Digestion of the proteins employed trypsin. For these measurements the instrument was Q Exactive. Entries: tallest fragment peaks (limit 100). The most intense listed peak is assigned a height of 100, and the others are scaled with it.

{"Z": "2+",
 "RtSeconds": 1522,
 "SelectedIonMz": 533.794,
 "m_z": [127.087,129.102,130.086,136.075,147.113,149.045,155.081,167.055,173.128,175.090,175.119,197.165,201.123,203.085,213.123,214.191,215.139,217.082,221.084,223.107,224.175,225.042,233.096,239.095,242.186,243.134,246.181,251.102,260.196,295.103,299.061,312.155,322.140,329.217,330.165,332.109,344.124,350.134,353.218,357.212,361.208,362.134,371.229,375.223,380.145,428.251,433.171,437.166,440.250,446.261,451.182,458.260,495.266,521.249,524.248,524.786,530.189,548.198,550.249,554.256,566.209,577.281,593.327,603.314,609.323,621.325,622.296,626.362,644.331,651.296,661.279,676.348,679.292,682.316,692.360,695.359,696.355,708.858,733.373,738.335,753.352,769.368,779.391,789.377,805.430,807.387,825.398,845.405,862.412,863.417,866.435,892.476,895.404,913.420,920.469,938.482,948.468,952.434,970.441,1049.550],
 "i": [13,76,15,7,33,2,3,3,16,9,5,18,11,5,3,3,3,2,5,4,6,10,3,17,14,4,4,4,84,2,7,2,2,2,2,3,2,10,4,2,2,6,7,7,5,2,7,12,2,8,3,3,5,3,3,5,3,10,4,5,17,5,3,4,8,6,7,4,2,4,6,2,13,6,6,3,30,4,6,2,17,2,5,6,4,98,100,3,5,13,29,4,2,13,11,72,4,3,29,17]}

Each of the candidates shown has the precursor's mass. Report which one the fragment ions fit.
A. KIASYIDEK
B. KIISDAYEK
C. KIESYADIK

Selected: C, KIESYADIK. b and y ions matched in the spectrum: 5 for A, 5 for B and 15 for C.

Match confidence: very strong
Interpreted peaks:
- y7, 825.398
- b7, 807.387
- y2, 260.196
- y1-18, 129.102
- y8, 938.482
- y1, 147.113
- y6, 696.355
- y1-17, 130.086
- b2, 242.186
- int(SYAD), 437.166
- b8, 920.469
- int(YAD), 350.134
- y5, 609.323
- y4, 446.261
- b3, 371.229
- y3, 375.223
- imm. Y, 136.075
- b7-18, 789.377
- b6, 692.360
- b5, 621.325
- b2-18, 224.175
- int(ESY-18), 362.134
- int(ESY), 380.145
- a7, 779.391
- p-18(2+), 524.786
- b5-18, 603.314
- int(SY-28), 223.107
- b3-18, 353.218
- int(SY), 251.102
- a8, 892.476
- int(IE), 243.134
- b4, 458.260
- int(ESYA), 451.182
- a2, 214.191
- int(IE-28), 215.139
- a5, 593.327
- int(IES-18), 312.155
- int(IES), 330.165
- int(SYA), 322.140
- y4-18, 428.251
- b4-18, 440.250
- int(ES), 217.082
- y3-18, 357.212
Looks chimeric with: TVIAQSYER [z=2] - y1 175.119, b2 201.123, y4 554.256, y5 682.316, y6 753.352, y7 866.435